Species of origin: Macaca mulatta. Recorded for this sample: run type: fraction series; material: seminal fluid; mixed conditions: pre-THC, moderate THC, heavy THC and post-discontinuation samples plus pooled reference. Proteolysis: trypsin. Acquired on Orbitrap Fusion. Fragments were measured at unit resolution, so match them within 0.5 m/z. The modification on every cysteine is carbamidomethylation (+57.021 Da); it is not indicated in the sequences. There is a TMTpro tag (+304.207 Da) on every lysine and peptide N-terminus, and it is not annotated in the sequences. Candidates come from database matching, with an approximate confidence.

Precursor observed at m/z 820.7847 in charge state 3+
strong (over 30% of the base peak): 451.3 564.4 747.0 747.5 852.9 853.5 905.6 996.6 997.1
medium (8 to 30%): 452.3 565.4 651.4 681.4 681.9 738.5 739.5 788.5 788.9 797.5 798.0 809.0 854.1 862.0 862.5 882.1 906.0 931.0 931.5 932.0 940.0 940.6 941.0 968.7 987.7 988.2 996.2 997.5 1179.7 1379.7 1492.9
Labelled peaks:
  451.3 y1+
  452.3 y1+ iso1
  564.4 y2+
  565.4 y2+ iso1
  651.4 y3+
  681.4 b9-H2O++
  738.5 y4+
  739.5 y4+ iso1
  747.0 b10++
  788.5 b11-H2O++
  797.5 b11++
  852.9 b12-H2O++
  862.0 b12++
  905.6 b13++
  940.0 b14-H2O++
  968.7 y6+
  996.6 b15-H2O++
  1179.7 b7+
  1379.7 b9+
  1492.9 b10+
Rank 1: NVLDCCISLLTESSLK
Estimated confidence: 0.99
Competing matches: none
Matched intensity: 58%; Bond coverage: 8 of 15; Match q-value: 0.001; Neutral mass: 2459.332 Da